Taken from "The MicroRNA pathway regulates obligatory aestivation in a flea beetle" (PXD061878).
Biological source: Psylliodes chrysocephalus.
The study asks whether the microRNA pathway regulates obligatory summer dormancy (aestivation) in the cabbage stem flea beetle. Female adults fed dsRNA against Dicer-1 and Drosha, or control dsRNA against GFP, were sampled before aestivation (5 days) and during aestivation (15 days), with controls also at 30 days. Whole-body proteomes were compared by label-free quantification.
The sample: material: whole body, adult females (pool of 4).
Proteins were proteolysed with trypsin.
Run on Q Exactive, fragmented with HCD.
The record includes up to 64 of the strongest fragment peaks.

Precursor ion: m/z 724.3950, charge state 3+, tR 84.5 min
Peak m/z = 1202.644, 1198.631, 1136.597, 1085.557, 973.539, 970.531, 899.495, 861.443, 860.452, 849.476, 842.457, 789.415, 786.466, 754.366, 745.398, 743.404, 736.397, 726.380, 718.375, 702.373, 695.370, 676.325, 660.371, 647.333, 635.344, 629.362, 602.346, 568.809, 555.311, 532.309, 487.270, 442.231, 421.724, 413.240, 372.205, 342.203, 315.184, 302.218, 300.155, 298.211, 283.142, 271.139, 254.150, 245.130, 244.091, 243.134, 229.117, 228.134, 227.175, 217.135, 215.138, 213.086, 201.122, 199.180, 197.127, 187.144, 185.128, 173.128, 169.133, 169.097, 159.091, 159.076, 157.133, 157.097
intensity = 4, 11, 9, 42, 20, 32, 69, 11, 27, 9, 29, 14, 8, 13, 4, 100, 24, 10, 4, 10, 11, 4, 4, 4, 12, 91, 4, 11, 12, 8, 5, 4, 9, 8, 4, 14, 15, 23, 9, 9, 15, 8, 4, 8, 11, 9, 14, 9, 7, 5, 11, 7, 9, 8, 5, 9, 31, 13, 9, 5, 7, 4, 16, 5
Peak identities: 743.404: y6 | 629.362: y5 | 899.495: y8 | 1085.557: y10 | 970.531: y9 | 185.128: b2 | 860.452: b9 | 302.218: y2 | 973.539: b10 | 157.133: a2 | 315.184: y5^2 | 229.117: LD internal | 789.415: b8 | 342.203: LLD internal | 555.311: b6 | 215.138: LE-CO internal | 1198.631: y11 | 244.091: DAG internal | 726.380: y6-NH3 | 702.373: b7 | 228.134: AGV internal | 300.155: LEG internal | 298.211: b3 | 243.134: LE internal | 201.122: LD-CO internal | 199.180: LL-CO internal | 532.309: y4 | 413.240: ALLD internal | 271.139: GVN internal | 227.175: LL internal | 157.097: GV internal | 372.205: y6^2 | 159.076: SA internal
ID: LALEGAFSALLDAGVNPTEIR(+14.02) - moderate; else LALEGAFSALLDAGVNPTE(+14.02)IR - very weak
Organism: Psylliodes chrysocephalus
Observed mass: 2170.163 Da